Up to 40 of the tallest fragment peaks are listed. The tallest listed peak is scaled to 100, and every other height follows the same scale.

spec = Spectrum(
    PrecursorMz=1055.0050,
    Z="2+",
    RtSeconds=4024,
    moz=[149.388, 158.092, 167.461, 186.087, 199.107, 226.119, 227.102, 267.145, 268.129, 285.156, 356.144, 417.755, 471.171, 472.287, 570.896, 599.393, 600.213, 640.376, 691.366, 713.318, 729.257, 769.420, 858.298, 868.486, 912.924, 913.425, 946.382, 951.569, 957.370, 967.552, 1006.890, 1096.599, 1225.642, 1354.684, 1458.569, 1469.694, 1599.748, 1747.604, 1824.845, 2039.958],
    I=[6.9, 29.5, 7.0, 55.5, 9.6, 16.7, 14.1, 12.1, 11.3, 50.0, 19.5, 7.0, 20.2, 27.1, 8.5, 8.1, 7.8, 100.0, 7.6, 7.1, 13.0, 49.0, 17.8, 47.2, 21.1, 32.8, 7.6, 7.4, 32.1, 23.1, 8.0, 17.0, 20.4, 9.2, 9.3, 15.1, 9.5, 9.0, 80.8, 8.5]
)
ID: NAVPEEDEEEVVEPAPVTR (99%)
Modifications: none | Formula: C89H141N23O36 | Monoisotopic mass: 2107.9910 Da | Mass error: +2.1 ppm | Share of listed intensity explained: 79% | Bonds covered: 11 of 18 | From protein: Bile salt export pump (ABCB11, A0A671Y7U9) | Residues: 757-775 | Measured neutral mass: 2107.995 Da
Ions assigned:
  640.376 y6
  1824.845 y16
  186.087 b2
  285.156 b3
  769.420 y7
  868.486 y8
  913.425 y16²⁺+i
  158.092 a2
  472.287 y4
  967.552 y9
  912.924 y16²⁺
  1225.642 y11
  471.171 int PEED
  356.144 int PEE
  1096.599 y10
  1469.694 y13
  227.102 int PE
  729.257 int PEEDEE
  267.145 b3-H2O
  268.129 b3-NH3
  199.107 int PE-CO
  1354.684 y12
  600.213 int PEEDE

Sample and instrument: The sample under study is from Sparus aurata. The sample: material: liver; trial: overcrowding; time: 54 days. Proteins were subjected to digestion with trypsin. Run on Q Exactive.